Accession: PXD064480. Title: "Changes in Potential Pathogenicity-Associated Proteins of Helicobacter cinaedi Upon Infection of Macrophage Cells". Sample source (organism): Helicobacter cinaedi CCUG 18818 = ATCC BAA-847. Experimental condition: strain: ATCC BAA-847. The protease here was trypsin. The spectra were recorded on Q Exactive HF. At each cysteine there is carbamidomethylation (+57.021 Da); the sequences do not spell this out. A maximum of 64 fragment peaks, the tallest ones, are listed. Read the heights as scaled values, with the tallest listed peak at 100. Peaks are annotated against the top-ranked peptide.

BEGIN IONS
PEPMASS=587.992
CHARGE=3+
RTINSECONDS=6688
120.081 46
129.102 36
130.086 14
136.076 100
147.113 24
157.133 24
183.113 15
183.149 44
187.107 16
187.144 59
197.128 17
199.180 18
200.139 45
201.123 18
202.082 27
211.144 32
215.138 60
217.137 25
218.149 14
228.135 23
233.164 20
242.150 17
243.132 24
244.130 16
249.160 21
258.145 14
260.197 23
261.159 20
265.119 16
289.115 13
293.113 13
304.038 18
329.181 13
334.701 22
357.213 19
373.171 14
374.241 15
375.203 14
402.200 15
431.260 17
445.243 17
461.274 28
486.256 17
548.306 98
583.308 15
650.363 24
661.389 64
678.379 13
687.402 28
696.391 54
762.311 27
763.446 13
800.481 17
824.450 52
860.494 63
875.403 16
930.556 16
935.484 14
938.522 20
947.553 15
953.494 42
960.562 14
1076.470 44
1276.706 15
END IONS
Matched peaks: 136.076 (imm Y), 548.306 (y5), 661.389 (y6), 696.391 (b6), 824.450 (y7), 953.494 (y8), 129.102 (y1-H2O), 461.274 (y4), 147.113 (y1), 260.197 (y2), 938.522 (b8), 357.213 (b3), 201.123 (a2), 486.256 (b4), 402.200 (LSSN internal), 374.241 (y3), 583.308 (b5), 1276.706 (y11), 130.086 (y1-NH3), 935.484 (y8-H2O), 373.171 (N[+0.9840]KE internal), 289.115 (SSN internal), 678.379 (b6-H2O)
Suggested sequence: LN[+0.9840]KEPIIEYLSSNIK
Match confidence: medium, 80%
Not ruled out: none found
Measured neutral mass: 1760.954 Da